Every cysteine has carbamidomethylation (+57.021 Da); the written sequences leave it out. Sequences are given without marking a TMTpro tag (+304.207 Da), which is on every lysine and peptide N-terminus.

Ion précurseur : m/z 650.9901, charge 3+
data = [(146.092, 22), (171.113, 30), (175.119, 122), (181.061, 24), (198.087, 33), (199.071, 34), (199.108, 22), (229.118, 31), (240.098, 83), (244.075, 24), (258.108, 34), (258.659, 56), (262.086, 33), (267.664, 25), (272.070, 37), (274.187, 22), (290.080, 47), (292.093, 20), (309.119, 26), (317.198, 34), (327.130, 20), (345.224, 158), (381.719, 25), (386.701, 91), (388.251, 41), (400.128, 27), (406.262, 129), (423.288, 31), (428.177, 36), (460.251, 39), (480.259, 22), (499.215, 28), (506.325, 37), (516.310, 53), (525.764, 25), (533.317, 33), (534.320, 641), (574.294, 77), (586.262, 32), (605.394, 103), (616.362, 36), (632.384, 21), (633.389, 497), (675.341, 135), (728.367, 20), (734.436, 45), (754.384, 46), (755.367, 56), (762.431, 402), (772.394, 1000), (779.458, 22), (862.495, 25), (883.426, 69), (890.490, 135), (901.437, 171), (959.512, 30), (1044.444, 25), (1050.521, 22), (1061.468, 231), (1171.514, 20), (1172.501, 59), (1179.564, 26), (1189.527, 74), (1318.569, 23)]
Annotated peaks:
mz,ion
171.113,internal-AV
175.119,y1
199.108,internal-PT
229.118,internal-VE
240.098,internal-EQ-H2O
258.108,internal-EQ
262.086,internal-CE-CO
272.070,internal-CE-H2O
274.187,y2
290.080,internal-CE
345.224,y3
386.701,y7 2+
406.262,b1
428.177,internal-PTND
460.251,y4
499.215,internal-PTNDA
506.325,a2
516.310,b2-H2O
534.320,b2
574.294,y5
586.262,y10-H2O 2+
605.394,a3
616.362,b3-NH3
633.389,b3
675.341,y6
734.436,a4
754.384,y7-H2O
755.367,y7-NH3
762.431,b4
772.394,y7
862.495,a5
883.426,y8-H2O
890.490,b5
901.437,y8
1044.444,y9-NH3
1050.521,b6
1061.468,y9
1171.514,y10-H2O
1172.501,y10-NH3
1179.564,b7
1189.527,y10
1318.569,y11
Interpretation: TQVEQCEPTNDAVR
Match confidence: 0.99
Mods: only the fixed ones | Formula: C73[13C]7H132N22[15N]2O30S | Monoisotopic mass: 1949.9437 Da | Mass error: +2.4 ppm | Bonds covered: 13 of 13 | Neutral mass: 1949.948 Da | Stretches of unproven order: none

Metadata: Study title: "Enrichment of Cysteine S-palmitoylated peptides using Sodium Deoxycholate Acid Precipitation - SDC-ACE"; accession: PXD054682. The study's record names Acyrthosiphon pisum and Mus musculus. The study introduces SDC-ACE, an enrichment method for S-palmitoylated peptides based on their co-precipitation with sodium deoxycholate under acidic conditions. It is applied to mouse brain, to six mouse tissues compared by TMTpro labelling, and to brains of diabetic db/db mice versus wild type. Conditions of this sample: material: tissue membrane protein fraction (pooled TMT mix of six tissues); tmt channels: kidney, heart, brain, liver, brown adipose tissue, white adipose tissue (2 replicates each), tissue mixture; extract: SDC-ACE enriched de-palmitoylated peptides; method: TMTpro labelling, high pH RP fractionation, Orbitrap Exploris 480, HCD; fraction: high pH fraction 05. Protease used: trypsin. Precursor fragmentation: HCD.